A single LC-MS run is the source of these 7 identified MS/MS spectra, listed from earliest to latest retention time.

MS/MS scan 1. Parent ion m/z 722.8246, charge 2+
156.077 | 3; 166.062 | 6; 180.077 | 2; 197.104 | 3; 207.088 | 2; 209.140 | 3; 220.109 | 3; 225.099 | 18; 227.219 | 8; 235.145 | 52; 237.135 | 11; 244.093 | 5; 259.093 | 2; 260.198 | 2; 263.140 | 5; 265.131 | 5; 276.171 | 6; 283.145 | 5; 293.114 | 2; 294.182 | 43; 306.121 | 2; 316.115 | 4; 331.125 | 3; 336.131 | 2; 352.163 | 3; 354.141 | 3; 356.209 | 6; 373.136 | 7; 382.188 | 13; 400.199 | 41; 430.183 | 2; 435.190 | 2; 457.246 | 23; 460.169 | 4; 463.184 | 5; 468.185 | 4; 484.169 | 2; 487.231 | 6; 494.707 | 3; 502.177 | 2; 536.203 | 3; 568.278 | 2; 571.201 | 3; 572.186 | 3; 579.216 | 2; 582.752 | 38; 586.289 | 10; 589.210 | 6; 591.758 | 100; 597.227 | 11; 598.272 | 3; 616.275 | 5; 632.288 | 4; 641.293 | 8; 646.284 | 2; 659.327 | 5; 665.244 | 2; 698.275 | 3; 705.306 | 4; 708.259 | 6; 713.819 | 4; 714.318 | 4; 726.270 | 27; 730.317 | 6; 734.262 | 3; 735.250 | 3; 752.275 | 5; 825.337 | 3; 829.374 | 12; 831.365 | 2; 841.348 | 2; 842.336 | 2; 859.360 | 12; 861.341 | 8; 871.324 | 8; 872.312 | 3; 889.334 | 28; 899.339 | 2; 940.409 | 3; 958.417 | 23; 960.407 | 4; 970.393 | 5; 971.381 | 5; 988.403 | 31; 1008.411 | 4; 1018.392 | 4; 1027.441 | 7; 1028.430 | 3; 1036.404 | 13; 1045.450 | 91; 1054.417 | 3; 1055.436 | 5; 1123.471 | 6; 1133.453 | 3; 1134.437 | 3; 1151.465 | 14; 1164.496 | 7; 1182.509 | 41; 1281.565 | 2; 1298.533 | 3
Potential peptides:
* YVHSENEEYFK | very strong
Modified residues: none
Bond coverage: 10 of 10
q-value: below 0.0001
Peak annotations: 197.104 -> int HS-CO, 207.088 -> int HS-H2O, 209.140 -> int VH-CO, 225.099 -> int HS, 235.145 -> a2, 237.135 -> int VH, 244.093 -> int EN, 259.093 -> int EE, 263.140 -> b2, 276.171 -> y2-H2O, 293.114 -> int EY, 294.182 -> y2, 331.125 -> int SEN, 336.131 -> int HSE-H2O, 354.141 -> int HSE, 373.136 -> int ENE, 382.188 -> b3-H2O, 400.199 -> b3, 430.183 -> b7²⁺, 457.246 -> y3, 460.169 -> int SENE, 468.185 -> int HSEN, 487.231 -> b4, 494.707 -> b8²⁺, 502.177 -> int ENEE, 536.203 -> int NEEY, 568.278 -> y4-H2O, 582.752 -> y9-H2O²⁺, 586.289 -> y4, 591.758 -> y9²⁺, 616.275 -> b5, 632.288 -> y10-H2O²⁺, 641.293 -> y10²⁺, 713.819 -> parent-H2O²⁺, 714.318 -> parent-NH3²⁺, 730.317 -> b6, 829.374 -> y6, 831.365 -> a7, 841.348 -> b7-H2O, 842.336 -> b7-NH3, 859.360 -> b7, 940.409 -> y7-H2O, 958.417 -> y7, 960.407 -> a8, 970.393 -> b8-H2O, 971.381 -> b8-NH3, 988.403 -> b8, 1027.441 -> y8-H2O, 1028.430 -> y8-NH3, 1045.450 -> y8, 1123.471 -> a9, 1133.453 -> b9-H2O, 1134.437 -> b9-NH3, 1151.465 -> b9, 1164.496 -> y9-H2O, 1182.509 -> y9, 1298.533 -> b10

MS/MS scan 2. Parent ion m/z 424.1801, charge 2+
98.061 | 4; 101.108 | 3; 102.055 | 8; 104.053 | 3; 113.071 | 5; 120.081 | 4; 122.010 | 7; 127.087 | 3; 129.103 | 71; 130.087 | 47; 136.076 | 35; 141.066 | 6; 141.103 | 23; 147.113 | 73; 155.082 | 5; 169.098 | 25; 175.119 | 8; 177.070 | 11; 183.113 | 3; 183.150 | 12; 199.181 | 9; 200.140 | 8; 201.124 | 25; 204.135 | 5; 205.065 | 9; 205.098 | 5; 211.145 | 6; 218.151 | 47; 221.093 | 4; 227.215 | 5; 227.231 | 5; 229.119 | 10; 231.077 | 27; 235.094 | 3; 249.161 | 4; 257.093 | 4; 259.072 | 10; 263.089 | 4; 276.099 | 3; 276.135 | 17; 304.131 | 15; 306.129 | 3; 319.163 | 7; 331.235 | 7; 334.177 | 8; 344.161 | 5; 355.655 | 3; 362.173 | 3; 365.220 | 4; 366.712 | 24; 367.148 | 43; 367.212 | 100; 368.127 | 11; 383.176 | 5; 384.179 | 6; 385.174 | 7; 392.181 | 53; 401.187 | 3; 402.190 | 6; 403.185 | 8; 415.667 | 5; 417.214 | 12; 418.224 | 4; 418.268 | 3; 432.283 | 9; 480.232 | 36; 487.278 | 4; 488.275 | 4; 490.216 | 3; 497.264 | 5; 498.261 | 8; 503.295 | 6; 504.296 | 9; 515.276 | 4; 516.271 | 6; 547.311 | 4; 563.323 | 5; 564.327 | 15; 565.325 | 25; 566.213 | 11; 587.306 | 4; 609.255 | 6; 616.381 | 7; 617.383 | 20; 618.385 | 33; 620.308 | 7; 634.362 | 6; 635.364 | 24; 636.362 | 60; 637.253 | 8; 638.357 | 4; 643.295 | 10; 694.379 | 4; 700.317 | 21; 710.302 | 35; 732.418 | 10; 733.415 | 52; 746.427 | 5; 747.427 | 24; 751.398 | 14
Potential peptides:
* M[+15.9949]GYLC[+45.9877]AK | strong
Peak annotations: 101.108 -> Imm-K, 104.053 -> Imm-M, 129.103 -> y1-H2O, 130.087 -> y1-NH3, 136.076 -> Imm-Y, 141.066 -> b2-CH4SO, 147.113 -> y1, 177.070 -> a2, 200.140 -> y2-H2O, 201.124 -> y2-NH3, 205.065 -> b2, 218.151 -> y2, 304.131 -> b3-CH4SO, 334.177 -> int GYL, 367.148 -> y3, 368.127 -> b3, 392.181 -> parent-CH4SO²⁺, 415.667 -> parent-NH3²⁺, 417.214 -> b4-CH4SO, 480.232 -> y4, 566.213 -> b5-CH4SO, 637.253 -> b6-CH4SO, 643.295 -> y5, 700.317 -> y6

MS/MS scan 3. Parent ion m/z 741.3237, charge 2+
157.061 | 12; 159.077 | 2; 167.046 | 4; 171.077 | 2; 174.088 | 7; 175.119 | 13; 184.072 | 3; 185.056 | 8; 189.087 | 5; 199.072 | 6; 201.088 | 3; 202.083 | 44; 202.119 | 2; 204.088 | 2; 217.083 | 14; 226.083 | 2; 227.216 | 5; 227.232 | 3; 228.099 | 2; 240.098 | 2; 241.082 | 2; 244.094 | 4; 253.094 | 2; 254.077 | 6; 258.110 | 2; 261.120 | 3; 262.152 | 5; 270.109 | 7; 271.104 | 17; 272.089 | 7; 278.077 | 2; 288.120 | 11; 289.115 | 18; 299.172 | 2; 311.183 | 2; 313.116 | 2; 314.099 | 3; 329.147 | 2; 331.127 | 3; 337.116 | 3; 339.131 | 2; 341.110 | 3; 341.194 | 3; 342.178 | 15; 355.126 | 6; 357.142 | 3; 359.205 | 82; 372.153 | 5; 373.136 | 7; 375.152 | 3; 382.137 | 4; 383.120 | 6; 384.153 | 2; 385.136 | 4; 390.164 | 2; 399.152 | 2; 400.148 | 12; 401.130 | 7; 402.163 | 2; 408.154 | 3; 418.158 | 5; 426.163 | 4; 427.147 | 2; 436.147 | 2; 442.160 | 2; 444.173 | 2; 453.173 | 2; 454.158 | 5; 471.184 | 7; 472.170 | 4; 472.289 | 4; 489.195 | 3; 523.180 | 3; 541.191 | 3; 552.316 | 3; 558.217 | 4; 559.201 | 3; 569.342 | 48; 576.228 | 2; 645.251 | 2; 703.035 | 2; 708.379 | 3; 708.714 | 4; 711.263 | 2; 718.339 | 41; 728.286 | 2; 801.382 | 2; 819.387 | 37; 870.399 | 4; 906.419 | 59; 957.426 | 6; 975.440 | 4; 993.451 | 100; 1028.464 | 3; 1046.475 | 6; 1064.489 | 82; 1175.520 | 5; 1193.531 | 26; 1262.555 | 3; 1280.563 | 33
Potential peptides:
* SNSEASSTC[+45.9877]PIPSR | strong
Peak annotations: 159.077 -> int AS, 171.077 -> int ST-H2O, 174.088 -> a2, 175.119 -> y1, 184.072 -> b2-H2O, 185.056 -> b2-NH3, 189.087 -> int ST, 199.072 -> int SE-H2O, 201.088 -> int EA, 202.083 -> b2, 217.083 -> int SE, 261.120 -> a3, 262.152 -> y2, 270.109 -> int SEA-H2O, 271.104 -> b3-H2O, 272.089 -> b3-NH3, 288.120 -> int SEA, 289.115 -> b3, 313.116 -> int NSE-H2O, 331.127 -> int NSE, 341.194 -> y3-H2O, 342.178 -> y3-NH3, 359.205 -> y3, 375.152 -> int SEAS, 390.164 -> a4, 400.148 -> b4-H2O, 401.130 -> b4-NH3, 402.163 -> int NSEA, 418.158 -> b4, 471.184 -> b5-H2O, 472.170 -> b5-NH3, 472.289 -> y4, 489.195 -> b5, 552.316 -> y5-NH3, 558.217 -> b6-H2O, 559.201 -> b6-NH3, 569.342 -> y5, 576.228 -> b6, 645.251 -> b7-H2O, 718.339 -> y6, 801.382 -> y7-H2O, 819.387 -> y7, 906.419 -> y8, 975.440 -> y9-H2O, 993.451 -> y9, 1046.475 -> y10-H2O, 1064.489 -> y10, 1175.520 -> y11-H2O, 1193.531 -> y11, 1262.555 -> y12-H2O, 1280.563 -> y12

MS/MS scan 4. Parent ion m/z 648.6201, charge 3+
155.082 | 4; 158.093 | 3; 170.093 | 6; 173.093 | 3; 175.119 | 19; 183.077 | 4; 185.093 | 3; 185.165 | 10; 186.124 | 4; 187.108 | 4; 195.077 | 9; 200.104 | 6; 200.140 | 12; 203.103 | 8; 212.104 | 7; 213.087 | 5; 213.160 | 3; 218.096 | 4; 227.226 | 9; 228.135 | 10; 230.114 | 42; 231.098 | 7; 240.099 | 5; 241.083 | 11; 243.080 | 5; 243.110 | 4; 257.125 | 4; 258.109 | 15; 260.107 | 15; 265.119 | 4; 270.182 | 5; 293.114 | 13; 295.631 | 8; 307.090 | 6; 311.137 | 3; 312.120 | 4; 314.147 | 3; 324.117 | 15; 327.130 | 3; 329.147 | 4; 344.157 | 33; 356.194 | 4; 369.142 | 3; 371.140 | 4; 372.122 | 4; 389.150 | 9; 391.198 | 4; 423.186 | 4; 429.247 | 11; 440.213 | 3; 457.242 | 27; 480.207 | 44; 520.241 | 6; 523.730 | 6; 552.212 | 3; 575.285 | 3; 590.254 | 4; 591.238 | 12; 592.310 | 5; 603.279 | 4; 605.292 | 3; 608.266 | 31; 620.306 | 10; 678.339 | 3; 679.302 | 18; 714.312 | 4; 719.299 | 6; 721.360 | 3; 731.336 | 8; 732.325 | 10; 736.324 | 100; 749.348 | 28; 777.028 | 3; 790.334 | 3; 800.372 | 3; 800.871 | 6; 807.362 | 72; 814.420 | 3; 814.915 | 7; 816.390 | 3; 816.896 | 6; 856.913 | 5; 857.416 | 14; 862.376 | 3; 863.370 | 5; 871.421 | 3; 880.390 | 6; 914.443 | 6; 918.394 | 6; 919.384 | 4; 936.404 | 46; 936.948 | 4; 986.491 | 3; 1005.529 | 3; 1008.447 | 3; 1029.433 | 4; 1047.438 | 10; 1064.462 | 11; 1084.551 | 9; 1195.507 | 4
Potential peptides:
* TQNIYEMQEAGAQGVC[+45.9877]R | strong
Peak annotations: 158.093 -> y1-NH3, 175.119 -> y1, 200.104 -> int AQ, 200.140 -> int NI-CO, 212.104 -> b2-H2O, 213.087 -> b2-NH3, 228.135 -> int NI, 230.114 -> b2, 240.099 -> int QE-H2O, 243.110 -> int QN, 257.125 -> int GAQ, 258.109 -> int QE, 260.107 -> int MQ, 265.119 -> int YE-CO, 293.114 -> int YE, 307.090 -> y2-NH3, 311.137 -> int QEA-H2O, 314.147 -> int GAQG, 324.117 -> y2, 327.130 -> b3-NH3, 329.147 -> int QEA, 344.157 -> b3, 356.194 -> int QNI, 371.140 -> int EMQ-H2O, 389.150 -> int EMQ, 391.198 -> int NIY, 423.186 -> y3, 429.247 -> a4, 440.213 -> b4-NH3, 457.242 -> b4, 480.207 -> y4, 520.241 -> int NIYE, 523.730 -> y10-H2O²⁺, 552.212 -> int YEMQ, 591.238 -> y5-NH3, 592.310 -> a5, 603.279 -> b5-NH3, 608.266 -> y5, 620.306 -> b5, 679.302 -> y6, 719.299 -> y7-NH3, 731.336 -> b6-H2O, 732.325 -> b6-NH3, 736.324 -> y7, 749.348 -> b6, 790.334 -> y8-NH3, 807.362 -> y8, 862.376 -> b7-H2O, 863.370 -> b7-NH3, 880.390 -> b7, 918.394 -> y9-H2O, 919.384 -> y9-NH3, 936.404 -> y9, 1008.447 -> b8, 1047.438 -> y10-NH3, 1064.462 -> y10, 1195.507 -> y11

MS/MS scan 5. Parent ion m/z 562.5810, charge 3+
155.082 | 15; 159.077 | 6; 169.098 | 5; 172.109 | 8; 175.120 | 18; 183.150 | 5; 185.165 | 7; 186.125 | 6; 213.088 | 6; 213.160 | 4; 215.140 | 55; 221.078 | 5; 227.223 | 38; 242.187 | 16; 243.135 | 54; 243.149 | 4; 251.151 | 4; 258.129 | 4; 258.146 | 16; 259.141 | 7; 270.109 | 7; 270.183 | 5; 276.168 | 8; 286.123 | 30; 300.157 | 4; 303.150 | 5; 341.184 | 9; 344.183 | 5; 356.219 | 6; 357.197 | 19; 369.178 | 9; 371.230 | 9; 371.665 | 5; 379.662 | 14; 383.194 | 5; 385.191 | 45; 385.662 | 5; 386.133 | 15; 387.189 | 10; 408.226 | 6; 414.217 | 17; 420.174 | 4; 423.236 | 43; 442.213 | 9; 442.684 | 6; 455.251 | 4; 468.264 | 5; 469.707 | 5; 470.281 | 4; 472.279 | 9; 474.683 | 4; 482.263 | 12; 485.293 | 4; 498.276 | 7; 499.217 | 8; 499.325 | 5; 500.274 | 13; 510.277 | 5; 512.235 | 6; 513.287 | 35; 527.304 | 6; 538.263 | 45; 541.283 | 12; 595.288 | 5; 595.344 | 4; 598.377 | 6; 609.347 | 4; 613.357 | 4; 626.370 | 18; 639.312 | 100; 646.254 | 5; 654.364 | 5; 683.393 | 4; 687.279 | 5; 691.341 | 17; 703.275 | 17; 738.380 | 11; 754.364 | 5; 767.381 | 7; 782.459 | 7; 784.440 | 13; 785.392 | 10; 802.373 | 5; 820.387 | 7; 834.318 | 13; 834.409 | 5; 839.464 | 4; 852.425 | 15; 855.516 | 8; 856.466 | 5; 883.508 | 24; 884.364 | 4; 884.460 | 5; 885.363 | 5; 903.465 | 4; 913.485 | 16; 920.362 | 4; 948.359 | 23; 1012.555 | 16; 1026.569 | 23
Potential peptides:
* VC[+45.9877]HLM[+15.9949]GMNVTDFTR | strong
Peak annotations: 175.120 -> y1, 221.078 -> a2, 259.141 -> y2-NH3, 276.168 -> y2, 386.133 -> b3, 423.236 -> y3, 474.683 -> b8²⁺, 499.217 -> b4, 512.235 -> y9-NH3²⁺, 538.263 -> y4, 639.312 -> y5, 646.254 -> b5, 703.275 -> b6, 738.380 -> y6, 834.318 -> b7, 834.409 -> y7-H2O, 852.425 -> y7, 884.364 -> b8-CH4SO, 920.362 -> a8, 948.359 -> b8

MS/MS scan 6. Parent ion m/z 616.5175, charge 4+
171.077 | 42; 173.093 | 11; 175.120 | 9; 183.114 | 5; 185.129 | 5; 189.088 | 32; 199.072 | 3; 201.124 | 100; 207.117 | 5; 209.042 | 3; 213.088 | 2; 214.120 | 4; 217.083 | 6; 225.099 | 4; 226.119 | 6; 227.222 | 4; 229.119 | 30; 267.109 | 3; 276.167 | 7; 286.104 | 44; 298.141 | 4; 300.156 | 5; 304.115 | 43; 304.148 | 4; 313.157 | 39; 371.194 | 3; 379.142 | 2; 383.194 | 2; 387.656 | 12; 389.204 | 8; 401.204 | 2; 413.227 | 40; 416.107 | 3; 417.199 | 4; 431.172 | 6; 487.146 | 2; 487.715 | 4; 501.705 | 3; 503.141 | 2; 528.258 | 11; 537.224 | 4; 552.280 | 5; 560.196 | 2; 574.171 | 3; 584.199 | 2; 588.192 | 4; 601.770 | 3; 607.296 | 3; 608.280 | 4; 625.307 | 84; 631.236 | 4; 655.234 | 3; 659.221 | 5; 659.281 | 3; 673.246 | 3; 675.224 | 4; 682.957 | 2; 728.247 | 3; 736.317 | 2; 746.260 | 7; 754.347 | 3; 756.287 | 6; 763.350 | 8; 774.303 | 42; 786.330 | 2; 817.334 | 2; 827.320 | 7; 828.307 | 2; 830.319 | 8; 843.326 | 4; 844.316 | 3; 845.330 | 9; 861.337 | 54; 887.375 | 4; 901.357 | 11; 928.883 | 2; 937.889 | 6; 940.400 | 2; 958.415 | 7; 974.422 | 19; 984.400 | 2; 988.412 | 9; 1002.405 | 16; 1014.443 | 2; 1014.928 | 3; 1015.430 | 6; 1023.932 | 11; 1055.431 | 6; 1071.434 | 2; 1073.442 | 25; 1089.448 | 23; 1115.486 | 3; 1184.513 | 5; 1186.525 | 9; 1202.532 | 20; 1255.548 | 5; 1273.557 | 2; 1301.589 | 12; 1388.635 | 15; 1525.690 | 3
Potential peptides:
* STDIATAC[+45.9877]EHSVLDLSC[+45.9877]PDHTR | strong
Peak annotations: 171.077 -> b2-H2O, 173.093 -> int AT, 175.120 -> y1, 183.114 -> int LS-H2O, 185.129 -> int IA, 189.088 -> b2, 199.072 -> int TD-H2O, 201.124 -> int LS, 207.117 -> y3²⁺, 213.088 -> int PD, 217.083 -> int TD, 225.099 -> int HS, 229.119 -> int DI, 267.109 -> int EH, 276.167 -> y2, 286.104 -> b3-H2O, 300.156 -> int DIA, 304.115 -> b3, 313.157 -> y5²⁺, 379.142 -> y6-NH3²⁺, 387.656 -> y6²⁺, 389.204 -> a4, 401.204 -> int TDIA, 413.227 -> y3, 416.107 -> int C[+45.9877]EH, 417.199 -> b4, 431.172 -> y7²⁺, 487.146 -> int AC[+45.9877]EH, 487.715 -> y8²⁺, 503.141 -> int C[+45.9877]EHS, 528.258 -> y4, 601.770 -> y10²⁺, 607.296 -> y5-H2O, 608.280 -> y5-NH3, 625.307 -> y5, 659.281 -> y17³⁺, 682.957 -> y18³⁺, 736.317 -> b14-H2O²⁺, 754.347 -> y13-H2O²⁺, 756.287 -> y6-H2O, 763.350 -> y13²⁺, 774.303 -> y6, 843.326 -> y7-H2O, 844.316 -> y7-NH3, 861.337 -> y7, 928.883 -> y16-H2O²⁺, 937.889 -> y16²⁺, 974.422 -> y8, 988.412 -> y17²⁺, 1014.928 -> y18-H2O²⁺, 1015.430 -> y18-H2O²⁺ iso1, 1023.932 -> y18²⁺, 1071.434 -> y9-H2O, 1089.448 -> y9, 1184.513 -> y10-H2O, 1202.532 -> y10, 1388.635 -> y12, 1525.690 -> y13

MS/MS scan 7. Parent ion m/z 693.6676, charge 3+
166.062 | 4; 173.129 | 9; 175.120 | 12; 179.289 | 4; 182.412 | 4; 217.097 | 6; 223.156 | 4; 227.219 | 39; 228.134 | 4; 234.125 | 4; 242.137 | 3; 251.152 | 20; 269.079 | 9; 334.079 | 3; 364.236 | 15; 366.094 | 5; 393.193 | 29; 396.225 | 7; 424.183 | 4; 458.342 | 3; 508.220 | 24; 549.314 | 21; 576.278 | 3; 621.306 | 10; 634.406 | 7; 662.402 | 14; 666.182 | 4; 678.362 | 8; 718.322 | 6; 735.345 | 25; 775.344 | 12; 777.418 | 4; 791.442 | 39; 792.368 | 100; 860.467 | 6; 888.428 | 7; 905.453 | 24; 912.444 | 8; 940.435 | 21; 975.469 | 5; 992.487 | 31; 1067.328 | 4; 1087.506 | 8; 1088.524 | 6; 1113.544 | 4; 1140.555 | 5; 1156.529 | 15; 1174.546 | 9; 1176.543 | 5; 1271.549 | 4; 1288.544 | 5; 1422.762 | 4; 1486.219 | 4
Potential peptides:
* IHLGQLEC[+45.9877]FSLGNLDSMR | strong
Peak annotations: 175.120 -> y1, 223.156 -> a2, 228.134 -> int NL, 251.152 -> b2, 364.236 -> b3, 393.193 -> y3, 396.225 -> b7²⁺, 508.220 -> y4, 549.314 -> b5, 621.306 -> y5, 634.406 -> a6, 662.402 -> b6, 718.322 -> y6-NH3, 735.345 -> y6, 775.344 -> y7-NH3, 791.442 -> b7, 792.368 -> y7, 888.428 -> y8-NH3, 905.453 -> y8, 912.444 -> a8, 940.435 -> b8, 975.469 -> y9-NH3, 992.487 -> y9, 1087.506 -> b9, 1156.529 -> b10-H2O, 1174.546 -> b10, 1288.544 -> y11

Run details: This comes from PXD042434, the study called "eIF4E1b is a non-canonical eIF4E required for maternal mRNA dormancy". This sample is of Danio rerio origin. Digestion enzyme: trypsin. Precursors were fragmented using HCD.